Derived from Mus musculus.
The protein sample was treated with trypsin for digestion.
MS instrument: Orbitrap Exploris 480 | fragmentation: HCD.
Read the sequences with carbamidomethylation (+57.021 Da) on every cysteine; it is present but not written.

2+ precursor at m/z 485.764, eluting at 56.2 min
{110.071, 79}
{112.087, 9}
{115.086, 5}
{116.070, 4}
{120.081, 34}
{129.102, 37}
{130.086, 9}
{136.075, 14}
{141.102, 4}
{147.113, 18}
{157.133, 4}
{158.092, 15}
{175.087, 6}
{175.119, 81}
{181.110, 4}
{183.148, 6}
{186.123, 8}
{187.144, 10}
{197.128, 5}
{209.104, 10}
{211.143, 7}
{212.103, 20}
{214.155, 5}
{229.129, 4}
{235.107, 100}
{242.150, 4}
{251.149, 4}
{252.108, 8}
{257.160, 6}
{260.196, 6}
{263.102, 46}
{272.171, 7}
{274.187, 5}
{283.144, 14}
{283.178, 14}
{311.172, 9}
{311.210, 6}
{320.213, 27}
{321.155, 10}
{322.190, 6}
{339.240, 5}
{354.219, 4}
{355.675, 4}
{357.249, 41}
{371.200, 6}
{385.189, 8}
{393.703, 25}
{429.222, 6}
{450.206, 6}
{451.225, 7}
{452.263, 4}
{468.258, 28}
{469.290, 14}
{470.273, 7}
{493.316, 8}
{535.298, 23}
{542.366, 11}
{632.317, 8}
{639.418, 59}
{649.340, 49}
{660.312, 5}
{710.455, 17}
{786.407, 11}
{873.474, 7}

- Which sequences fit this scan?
  LAHNGFVGR
Match confidence: 0.98

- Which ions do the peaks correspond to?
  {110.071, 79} immonium H
{112.087, 9} immonium R-17
{115.086, 5} unassigned
{116.070, 4} unassigned
{120.081, 34} immonium F
{129.102, 37} unassigned
{130.086, 9} unassigned
{136.075, 14} unassigned
{141.102, 4} unassigned
{147.113, 18} unassigned
{157.133, 4} a2
{158.092, 15} y1-17
{175.087, 6} unassigned
{175.119, 81} y1
{181.110, 4} unassigned
{183.148, 6} unassigned
{186.123, 8} unassigned
{187.144, 10} unassigned
{197.128, 5} unassigned
{209.104, 10} unassigned
{211.143, 7} unassigned
{212.103, 20} unassigned
{214.155, 5} unassigned
{229.129, 4} unassigned
{235.107, 100} unassigned
{242.150, 4} unassigned
{251.149, 4} unassigned
{252.108, 8} unassigned
{257.160, 6} unassigned
{260.196, 6} unassigned
{263.102, 46} unassigned
{272.171, 7} unassigned
{274.187, 5} unassigned
{283.144, 14} unassigned
{283.178, 14} unassigned
{311.172, 9} unassigned
{311.210, 6} unassigned
{320.213, 27} unassigned
{321.155, 10} unassigned
{322.190, 6} b3
{339.240, 5} unassigned
{354.219, 4} unassigned
{355.675, 4} unassigned
{357.249, 41} unassigned
{371.200, 6} unassigned
{385.189, 8} y7-17^2+
{393.703, 25} y7^2+
{429.222, 6} y8^2+
{450.206, 6} unassigned
{451.225, 7} unassigned
{452.263, 4} unassigned
{468.258, 28} unassigned
{469.290, 14} unassigned
{470.273, 7} unassigned
{493.316, 8} unassigned
{535.298, 23} y5
{542.366, 11} unassigned
{632.317, 8} y6-17
{639.418, 59} unassigned
{649.340, 49} y6
{660.312, 5} unassigned
{710.455, 17} unassigned
{786.407, 11} y7
{873.474, 7} unassigned